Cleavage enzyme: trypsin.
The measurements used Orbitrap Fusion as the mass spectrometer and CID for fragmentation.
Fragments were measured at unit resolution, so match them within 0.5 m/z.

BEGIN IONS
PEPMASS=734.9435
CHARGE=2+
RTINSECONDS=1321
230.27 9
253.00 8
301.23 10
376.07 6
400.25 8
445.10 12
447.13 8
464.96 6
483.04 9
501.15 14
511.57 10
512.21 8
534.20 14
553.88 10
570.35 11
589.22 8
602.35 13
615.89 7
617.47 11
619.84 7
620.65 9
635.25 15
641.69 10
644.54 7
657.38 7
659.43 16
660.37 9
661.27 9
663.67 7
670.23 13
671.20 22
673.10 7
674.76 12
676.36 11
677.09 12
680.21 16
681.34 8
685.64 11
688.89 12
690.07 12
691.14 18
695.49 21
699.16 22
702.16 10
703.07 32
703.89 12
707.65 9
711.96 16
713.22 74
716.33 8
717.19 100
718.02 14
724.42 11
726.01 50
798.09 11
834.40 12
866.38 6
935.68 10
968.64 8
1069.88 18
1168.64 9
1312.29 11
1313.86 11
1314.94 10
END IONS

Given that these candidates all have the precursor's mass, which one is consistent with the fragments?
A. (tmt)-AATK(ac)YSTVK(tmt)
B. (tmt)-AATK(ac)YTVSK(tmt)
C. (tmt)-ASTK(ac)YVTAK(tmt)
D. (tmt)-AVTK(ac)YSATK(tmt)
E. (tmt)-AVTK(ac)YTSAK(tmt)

The answer is E.

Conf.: near certain
Fragment ions: 726.01 prec-H2O^2; 671.20 b4; 635.25 y4; 534.20 y3; 501.15 b3; 834.40 b5; 301.23 b1; 1168.64 y8; 447.13 y2; 400.25 b2; 968.64 y6; 376.07 y1